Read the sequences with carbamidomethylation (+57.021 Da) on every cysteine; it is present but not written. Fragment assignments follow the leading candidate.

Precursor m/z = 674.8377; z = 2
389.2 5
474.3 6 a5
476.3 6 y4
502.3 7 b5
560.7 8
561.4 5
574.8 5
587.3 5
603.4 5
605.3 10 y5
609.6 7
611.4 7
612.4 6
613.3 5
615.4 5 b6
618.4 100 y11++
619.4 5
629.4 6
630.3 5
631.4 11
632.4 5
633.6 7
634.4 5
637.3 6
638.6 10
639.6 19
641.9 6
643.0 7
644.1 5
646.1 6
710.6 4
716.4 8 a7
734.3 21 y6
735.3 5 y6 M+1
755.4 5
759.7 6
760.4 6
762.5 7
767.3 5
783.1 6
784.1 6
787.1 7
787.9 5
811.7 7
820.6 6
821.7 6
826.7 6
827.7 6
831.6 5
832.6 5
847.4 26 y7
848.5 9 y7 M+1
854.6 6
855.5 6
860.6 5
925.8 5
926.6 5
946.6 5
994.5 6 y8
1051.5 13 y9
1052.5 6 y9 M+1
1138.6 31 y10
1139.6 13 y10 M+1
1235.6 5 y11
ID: LPSGFIEEAEEK [high, 99%]
Molecular formula: C60H93N13O22
Precursor error: +3.7 ppm
Intensity explained: 49%
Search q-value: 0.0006
Neutral mass: 1347.661 Da

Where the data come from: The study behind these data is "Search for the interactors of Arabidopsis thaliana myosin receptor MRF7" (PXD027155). Origin (species): Arabidopsis thaliana. Recorded for this sample: strain: Col-0; material: whole seedlings; genotype: overexpression of GFP-ΔMRF7 (lacking DUF593); treatment: GFP-Trap pull-down; time: 2 weeks; medium: half-strength MS agar; extract: GFP-Trap co-immunoprecipitate, in-gel trypsin digest. Protein digestion was performed with trypsin. The fragmentation method was CID, and the measurements were made on LTQ Orbitrap Velos. Fragments were measured at unit resolution, so match them within 0.5 m/z.